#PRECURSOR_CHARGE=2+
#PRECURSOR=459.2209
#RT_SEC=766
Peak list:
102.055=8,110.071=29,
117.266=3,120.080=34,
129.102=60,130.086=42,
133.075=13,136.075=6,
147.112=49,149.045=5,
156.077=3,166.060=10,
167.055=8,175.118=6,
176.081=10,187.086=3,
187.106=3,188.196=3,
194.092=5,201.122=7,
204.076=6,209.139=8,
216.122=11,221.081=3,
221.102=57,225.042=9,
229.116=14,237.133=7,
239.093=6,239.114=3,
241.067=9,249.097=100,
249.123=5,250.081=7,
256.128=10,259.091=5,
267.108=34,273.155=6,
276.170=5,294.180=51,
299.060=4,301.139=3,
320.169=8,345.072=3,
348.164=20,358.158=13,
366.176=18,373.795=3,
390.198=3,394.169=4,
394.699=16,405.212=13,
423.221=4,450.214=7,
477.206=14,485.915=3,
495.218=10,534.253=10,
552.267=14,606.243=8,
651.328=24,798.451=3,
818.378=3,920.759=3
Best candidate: EHVEEFK
Match confidence: 0.99
Modifications: none
Precursor error: -2.0 ppm
Backbone bonds with an ion: 6 of 6
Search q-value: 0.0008
Protein match: UTP--glucose-1-phosphate uridylyltransferase (DASC09_060970, A0AAV5QXC7)
Location: 306-312
Peak labels: {"147.112": "y1", "294.180": "y2", "423.221": "y3", "552.267": "y4", "651.328": "y5", "394.699": "y6²⁺", "267.108": "b2", "366.176": "b3", "495.218": "b4", "129.102": "y1-H2O", "130.086": "y1-NH3", "276.170": "y2-H2O", "405.212": "y3-H2O", "534.253": "y4-H2O", "249.097": "b2-H2O", "348.164": "b3-H2O", "477.206": "b4-H2O", "102.055": "a1", "239.114": "a2", "450.214": "precursor-H2O²⁺", "201.122": "internal-VE-CO", "209.139": "internal-HV-CO", "229.116": "internal-VE", "237.133": "internal-HV", "259.091": "internal-EE", "358.158": "internal-VEE", "110.071": "imm(H)", "120.080": "imm(F)"}

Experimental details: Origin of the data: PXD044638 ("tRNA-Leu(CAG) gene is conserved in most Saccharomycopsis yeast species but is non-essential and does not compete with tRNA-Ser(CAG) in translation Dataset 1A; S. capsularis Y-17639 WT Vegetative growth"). Biological source: Saccharomycopsis capsularis. Experimental condition: strain: NRRL Y-17639; genotype: wild type; material: cells; medium: YPD agar; time: vegetative growth, 3 days. For digestion, trypsin was used. Fragmentation: HCD; instrument: Q Exactive.